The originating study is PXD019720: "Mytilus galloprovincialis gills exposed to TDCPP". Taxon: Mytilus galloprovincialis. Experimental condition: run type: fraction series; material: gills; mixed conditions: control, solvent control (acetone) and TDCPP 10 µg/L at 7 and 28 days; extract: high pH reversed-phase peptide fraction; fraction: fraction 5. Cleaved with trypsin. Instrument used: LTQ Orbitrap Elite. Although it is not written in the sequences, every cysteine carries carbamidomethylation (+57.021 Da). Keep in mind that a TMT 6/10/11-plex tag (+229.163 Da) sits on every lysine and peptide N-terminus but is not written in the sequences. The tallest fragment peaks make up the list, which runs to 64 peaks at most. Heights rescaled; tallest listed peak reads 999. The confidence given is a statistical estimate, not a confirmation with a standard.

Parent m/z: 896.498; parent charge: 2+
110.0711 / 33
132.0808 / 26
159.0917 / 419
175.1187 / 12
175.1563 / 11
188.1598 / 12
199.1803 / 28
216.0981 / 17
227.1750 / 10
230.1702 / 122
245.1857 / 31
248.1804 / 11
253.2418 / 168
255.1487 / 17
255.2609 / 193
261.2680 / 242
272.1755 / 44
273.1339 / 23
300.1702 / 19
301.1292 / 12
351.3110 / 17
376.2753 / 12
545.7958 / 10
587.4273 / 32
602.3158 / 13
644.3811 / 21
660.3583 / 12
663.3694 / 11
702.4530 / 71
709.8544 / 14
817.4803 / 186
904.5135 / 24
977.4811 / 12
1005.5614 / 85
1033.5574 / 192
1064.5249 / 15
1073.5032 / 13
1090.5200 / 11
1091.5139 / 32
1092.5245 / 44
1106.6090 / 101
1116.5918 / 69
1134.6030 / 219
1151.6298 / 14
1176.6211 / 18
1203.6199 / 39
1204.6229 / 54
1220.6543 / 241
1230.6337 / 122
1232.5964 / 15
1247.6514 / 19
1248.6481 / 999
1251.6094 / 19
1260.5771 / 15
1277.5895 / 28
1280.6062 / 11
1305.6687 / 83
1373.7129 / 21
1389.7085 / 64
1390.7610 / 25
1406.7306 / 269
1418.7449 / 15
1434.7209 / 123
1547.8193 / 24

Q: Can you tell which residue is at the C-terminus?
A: Leucine or isoleucine, L/I.

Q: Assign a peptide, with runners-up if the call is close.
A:
* KDDSETNWLLL 99%

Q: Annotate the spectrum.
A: 245.19 y2 | 587.43 b1 | 702.45 b2 | 817.48 b3 | 904.51 b4 | 1033.56 b5 | 1134.60 b6 | 1248.65 b7 | 1434.72 b8 | 1547.82 b9 | 227.18 y2-H2O | 1073.50 y9-NH3 | 1116.59 b6-H2O | 1230.63 b7-H2O | 1005.56 a5 | 1106.61 a6 | 1220.65 a7 | 1406.73 a8 | 216.10 internal TN | 272.18 internal WL-CO | 273.13 internal NW-CO | 300.17 internal WL | 301.13 internal NW | 159.09 imm(W) | 230.17 whole tag